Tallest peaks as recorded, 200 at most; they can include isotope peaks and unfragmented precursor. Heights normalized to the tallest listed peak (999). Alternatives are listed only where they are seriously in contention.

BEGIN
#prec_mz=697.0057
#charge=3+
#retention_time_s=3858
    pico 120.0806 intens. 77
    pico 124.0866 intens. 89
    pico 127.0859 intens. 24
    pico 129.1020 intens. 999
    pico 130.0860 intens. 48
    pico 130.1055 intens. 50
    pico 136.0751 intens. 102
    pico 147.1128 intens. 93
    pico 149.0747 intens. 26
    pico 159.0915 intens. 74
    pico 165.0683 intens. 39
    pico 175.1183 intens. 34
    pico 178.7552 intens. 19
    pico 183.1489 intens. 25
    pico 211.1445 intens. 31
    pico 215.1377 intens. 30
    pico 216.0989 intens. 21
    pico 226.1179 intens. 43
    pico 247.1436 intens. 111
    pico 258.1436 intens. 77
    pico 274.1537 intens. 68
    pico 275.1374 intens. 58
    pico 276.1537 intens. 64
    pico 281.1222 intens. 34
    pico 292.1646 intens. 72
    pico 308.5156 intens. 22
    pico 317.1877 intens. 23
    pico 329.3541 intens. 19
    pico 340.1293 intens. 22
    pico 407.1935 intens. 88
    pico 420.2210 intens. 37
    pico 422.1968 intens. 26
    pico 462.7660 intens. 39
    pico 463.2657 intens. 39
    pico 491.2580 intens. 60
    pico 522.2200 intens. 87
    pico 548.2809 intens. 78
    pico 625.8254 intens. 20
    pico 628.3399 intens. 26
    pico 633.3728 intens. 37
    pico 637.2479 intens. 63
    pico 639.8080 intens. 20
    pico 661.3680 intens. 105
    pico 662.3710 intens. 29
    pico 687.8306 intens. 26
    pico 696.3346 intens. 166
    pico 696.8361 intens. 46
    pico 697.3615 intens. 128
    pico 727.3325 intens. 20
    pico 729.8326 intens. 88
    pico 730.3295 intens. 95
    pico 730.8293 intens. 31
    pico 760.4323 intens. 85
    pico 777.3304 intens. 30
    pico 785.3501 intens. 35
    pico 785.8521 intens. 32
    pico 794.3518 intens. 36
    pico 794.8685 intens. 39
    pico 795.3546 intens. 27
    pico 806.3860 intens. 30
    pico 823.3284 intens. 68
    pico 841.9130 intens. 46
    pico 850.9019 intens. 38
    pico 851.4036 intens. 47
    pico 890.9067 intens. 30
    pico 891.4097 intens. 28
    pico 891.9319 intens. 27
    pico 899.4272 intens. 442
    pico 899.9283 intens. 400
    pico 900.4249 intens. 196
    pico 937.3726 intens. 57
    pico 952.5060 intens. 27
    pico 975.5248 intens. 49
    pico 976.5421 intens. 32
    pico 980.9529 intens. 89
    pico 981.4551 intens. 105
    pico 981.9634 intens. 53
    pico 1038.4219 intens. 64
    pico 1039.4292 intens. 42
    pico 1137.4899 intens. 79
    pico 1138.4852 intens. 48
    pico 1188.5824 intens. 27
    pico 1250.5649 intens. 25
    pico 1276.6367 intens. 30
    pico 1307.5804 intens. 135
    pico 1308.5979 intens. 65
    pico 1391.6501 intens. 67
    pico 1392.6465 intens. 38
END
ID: KYPIEHGIITNWDDMEK
Reliability: almost certain, 99%
Not ruled out: none close
Calculated mass: 2087.9986 Da | Matched intensity: 62% | Backbone bonds with an ion: 13 of 16 | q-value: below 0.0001 | Observed mass: 2087.995 Da
Matched peaks: 129.1020: y_1-H2O+, 130.0860: y_1-NH3+, 130.1055: y_1-H2O+ isotope, 136.0751: imm. Y, 147.1128: y_1+, 159.0915: imm. W, 258.1436: y_2-H2O+, 274.1537: b_2-H2O+, 275.1374: b_2-NH3+, 276.1537: y_2+, 292.1646: b_2+, 407.1935: y_3+, 522.2200: y_4+, 637.2479: y_5+, 729.8326: y_12++, 730.3295: y_12++ isotope, 730.8293: y_12++ 2nd isotope, 785.3501: y_13-H2O++, 785.8521: y_13-H2O++ isotope, 794.3518: y_13++, 823.3284: y_6+, 841.9130: b_14++, 850.9019: y_14++, 851.4036: y_14++ isotope, 890.9067: y_15-NH3++, 891.4097: y_15-NH3++ isotope, 899.4272: y_15++, 899.9283: y_15++ isotope, 900.4249: y_15++ 2nd isotope, 937.3726: y_7+, 980.9529: y_16++, 981.4551: y_16++ isotope, 981.9634: y_16++ 2nd isotope, 1038.4219: y_8+, 1039.4292: y_8+ isotope

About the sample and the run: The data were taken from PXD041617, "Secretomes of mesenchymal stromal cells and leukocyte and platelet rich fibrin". The sample was taken from Homo sapiens. Experimental condition: material: L-PRF conditioned medium; extract: conditioned medium, 3 kDa ultrafiltration. The protein sample was treated with trypsin for digestion. How were the spectra acquired? On LTQ Orbitrap Elite, using HCD.